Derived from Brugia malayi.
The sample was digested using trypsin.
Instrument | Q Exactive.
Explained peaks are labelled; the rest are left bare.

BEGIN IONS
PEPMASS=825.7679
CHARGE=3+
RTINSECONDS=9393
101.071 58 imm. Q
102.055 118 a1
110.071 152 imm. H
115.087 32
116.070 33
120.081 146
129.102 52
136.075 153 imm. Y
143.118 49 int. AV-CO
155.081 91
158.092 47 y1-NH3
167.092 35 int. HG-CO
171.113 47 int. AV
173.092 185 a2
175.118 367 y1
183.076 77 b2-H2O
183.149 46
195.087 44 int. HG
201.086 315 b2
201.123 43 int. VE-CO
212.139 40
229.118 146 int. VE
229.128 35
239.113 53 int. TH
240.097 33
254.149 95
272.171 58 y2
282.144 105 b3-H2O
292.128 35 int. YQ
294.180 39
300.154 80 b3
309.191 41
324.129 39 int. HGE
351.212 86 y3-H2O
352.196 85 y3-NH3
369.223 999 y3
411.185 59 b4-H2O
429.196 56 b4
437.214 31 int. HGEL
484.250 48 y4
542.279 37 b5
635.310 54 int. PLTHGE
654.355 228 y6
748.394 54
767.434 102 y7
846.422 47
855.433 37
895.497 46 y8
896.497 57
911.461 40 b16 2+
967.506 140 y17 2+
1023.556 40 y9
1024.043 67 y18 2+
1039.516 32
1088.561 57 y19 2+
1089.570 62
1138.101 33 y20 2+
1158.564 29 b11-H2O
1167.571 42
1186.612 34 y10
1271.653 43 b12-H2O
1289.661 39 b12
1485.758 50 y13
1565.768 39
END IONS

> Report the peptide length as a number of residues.
Peptide length = 22 residues.

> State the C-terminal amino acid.
R = arginine.

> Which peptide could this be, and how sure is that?
EAVELPLTHGELYQQIGIDPPR - 0.99

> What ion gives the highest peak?
The signal at m/z 369.223 corresponds to y3, namely the last 3 residues (PPR), charge 1+.

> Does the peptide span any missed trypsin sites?
It has none.

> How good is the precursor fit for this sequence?
theoretical_mz=825.7675; error=+0.5 ppm.

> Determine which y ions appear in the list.
y1, y2, y3, y4, y6, y7, y8, y9, y10, y13, y17, y18, y19 and y20.